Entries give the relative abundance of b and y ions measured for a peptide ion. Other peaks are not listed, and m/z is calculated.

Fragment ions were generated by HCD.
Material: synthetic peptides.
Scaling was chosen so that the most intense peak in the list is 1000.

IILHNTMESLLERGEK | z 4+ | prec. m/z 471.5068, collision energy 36
1406.694:22 (y12)
1292.651:54 (y11)
1191.604:124 (y10)
1060.563:286 (y9)
931.521:469 (y8)
844.489:322 (y7)
804.432:20 (b14²⁺)
772.380:135 (y13²⁺)
731.405:1000 (y6)
703.851:156 (y12²⁺)
692.409:71 (b6)
646.829:105 (y11²⁺)
618.321:548 (y5)
596.306:87 (y10²⁺)
591.361:20 (b5)
530.785:90 (y9²⁺)
515.256:264 (y13³⁺)
489.278:205 (y4)
477.318:20 (b4)
466.264:247 (y8²⁺)
422.748:109 (y7²⁺)
366.206:203 (y6²⁺)
333.177:69 (y3)
245.143:15 (y4²⁺)
227.175:150 (b2)
147.113:242 (y1)

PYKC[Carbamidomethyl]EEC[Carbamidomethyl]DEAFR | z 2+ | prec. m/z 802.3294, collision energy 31
1506.599:54 (y11)
1429.540:23 (b11)
1343.536:302 (y10)
1215.441:1000 (y9)
1211.434:24 (b9)
1082.392:65 (b8)
1055.410:406 (y8)
967.365:26 (b7)
926.367:259 (y7)
807.334:41 (b6)
797.325:244 (y6)
753.803:220 (y11²⁺)
678.292:63 (b5)
672.271:910 (y10²⁺)
637.294:80 (y5)
608.224:35 (y9²⁺)
549.249:95 (b4)
522.267:299 (y4)
393.224:154 (y3)
389.218:147 (b3)
322.187:60 (y2)
261.123:292 (b2)
175.119:175 (y1)

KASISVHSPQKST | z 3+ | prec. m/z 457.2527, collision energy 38
1035.558:44 (b10)
970.495:117 (y9)
810.447:128 (b8)
784.395:177 (y7)
723.415:94 (b7)
647.336:378 (y6)
621.328:47 (y12²⁺)
586.356:587 (b6)
560.304:804 (y5)
542.293:112 (y10²⁺)
518.283:107 (b10²⁺)
487.287:168 (b5)
485.751:53 (y9²⁺)
463.251:188 (y4)
454.253:83 (b9²⁺)
405.727:157 (b8²⁺)
400.255:117 (b4)
392.701:148 (y7²⁺)
362.211:363 (b7²⁺)
335.193:870 (y3)
324.172:596 (y6²⁺)
287.171:128 (b3)
280.656:210 (y5²⁺)
207.098:547 (y2)
200.139:260 (b2)
120.066:1000 (y1)

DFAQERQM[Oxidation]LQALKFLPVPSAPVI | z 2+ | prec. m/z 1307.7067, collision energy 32
1575.795:12 (b13)
1447.700:75 (b12)
1334.616:46 (b11)
1280.798:9 (y12)
1263.579:64 (b10)
1250.193:22 (y22²⁺)
1242.159:21 (b22²⁺)
1167.714:42 (y11)
1144.099:77 (b20²⁺)
1135.520:58 (b9)
1108.580:25 (b19²⁺)
1065.064:14 (b18²⁺)
1039.619:19 (y10)
1022.436:22 (b8)
1016.538:87 (b17²⁺)
967.004:45 (b16²⁺)
918.477:135 (b15²⁺)
892.550:115 (y9)
861.935:98 (b14²⁺)
788.401:12 (b13²⁺)
779.466:325 (y8)
747.342:40 (b6)
724.354:19 (b12²⁺)
682.413:34 (y7)
667.812:77 (b11²⁺)
591.241:12 (b5)
584.360:235 (y11²⁺)
583.345:1000 (y6)
399.260:125 (y4)
334.140:10 (b3)
328.223:583 (y3)
263.103:29 (b2)
231.170:22 (y2)

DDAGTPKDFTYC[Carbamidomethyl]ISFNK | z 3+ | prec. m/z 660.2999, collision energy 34
1294.577:102 (y10)
1179.550:48 (y9)
1032.482:86 (y8)
947.411:110 (b9)
932.433:121 (y16²⁺)
931.434:312 (y7)
874.919:59 (y15²⁺)
800.342:97 (b8)
768.371:620 (y6)
760.366:252 (y12²⁺)
711.840:71 (y11²⁺)
608.340:446 (y5)
495.256:924 (y4)
466.221:65 (y7²⁺)
460.167:60 (b5)
408.224:360 (y3)
359.120:214 (b4)
302.098:171 (b3)
261.156:591 (y2)
231.061:1000 (b2)
147.113:716 (y1)
131.081:27 (y2²⁺)

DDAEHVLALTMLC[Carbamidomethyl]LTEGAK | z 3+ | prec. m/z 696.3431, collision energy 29
1309.646:36 (b12)
1196.562:41 (b11)
1123.549:95 (y10)
1065.521:223 (b10)
1022.501:192 (y9)
964.473:263 (b9)
935.440:24 (b17²⁺)
893.466:67 (y16²⁺)
891.460:592 (y8)
851.389:411 (b8)
842.408:19 (b15²⁺)
780.352:217 (b7)
778.376:1000 (y7)
667.268:159 (b6)
655.326:23 (b12²⁺)
618.346:337 (y6)
598.784:42 (b11²⁺)
568.200:52 (b5)
562.278:31 (y10²⁺)
533.264:190 (b10²⁺)
511.754:66 (y9²⁺)
505.262:290 (y5)
482.740:64 (b9²⁺)
446.234:187 (y8²⁺)
426.198:43 (b8²⁺)
404.214:124 (y4)
390.680:17 (b7²⁺)
389.692:108 (y7²⁺)
302.098:14 (b3)
275.171:116 (y3)
231.061:20 (b2)
218.150:17 (y2)
147.113:157 (y1)

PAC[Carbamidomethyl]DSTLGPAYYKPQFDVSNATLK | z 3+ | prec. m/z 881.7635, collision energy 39
1347.727:138 (y12)
1219.632:653 (y11)
1122.579:72 (y10)
994.520:210 (y9)
970.430:138 (b10)
847.452:178 (y8)
802.340:135 (b8)
745.319:118 (b7)
732.425:200 (y7)
633.357:327 (y6)
632.234:117 (b6)
546.325:167 (y5)
531.187:149 (b5)
444.155:680 (b4)
432.282:134 (y4)
361.245:225 (y3)
329.128:526 (b3)
260.197:325 (y2)
169.097:1000 (b2)
147.113:477 (y1)

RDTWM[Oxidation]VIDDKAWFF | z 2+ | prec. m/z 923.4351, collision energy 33
1347.636:479 (b11)
1148.504:648 (b9)
1033.477:571 (b8)
918.450:812 (b7)
840.896:346 (b13²⁺)
805.366:534 (b6)
706.298:333 (b5)
674.322:1000 (b11²⁺)
570.271:405 (y4)
559.262:357 (b4)
313.155:406 (y2)
166.086:372 (y1)

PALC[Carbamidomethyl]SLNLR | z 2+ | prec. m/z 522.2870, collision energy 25
946.514:506 (y8)
875.477:991 (y7)
762.393:884 (y6)
602.362:421 (y5)
529.244:33 (b5)
515.330:94 (y4)
473.761:44 (y8²⁺)
442.212:167 (b4)
438.242:234 (y7²⁺)
402.246:99 (y3)
381.700:51 (y6²⁺)
288.203:56 (y2)
282.181:469 (b3)
175.119:83 (y1)
169.097:1000 (b2)

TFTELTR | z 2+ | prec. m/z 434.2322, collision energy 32
766.409:74 (y6)
619.341:1000 (y5)
518.293:203 (y4)
389.251:198 (y3)
350.171:11 (b3)
276.167:58 (y2)
249.123:117 (b2)
175.119:112 (y1)

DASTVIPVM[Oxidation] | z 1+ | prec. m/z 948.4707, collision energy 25
783.425:41 (b8)
684.356:16 (b7)
587.304:84 (b6)
574.327:4 (y5)
475.258:135 (y4)
474.219:177 (b5)
375.151:16 (b4)
362.174:1000 (y3)
274.103:3 (b3)
265.122:20 (y2)
166.053:74 (y1)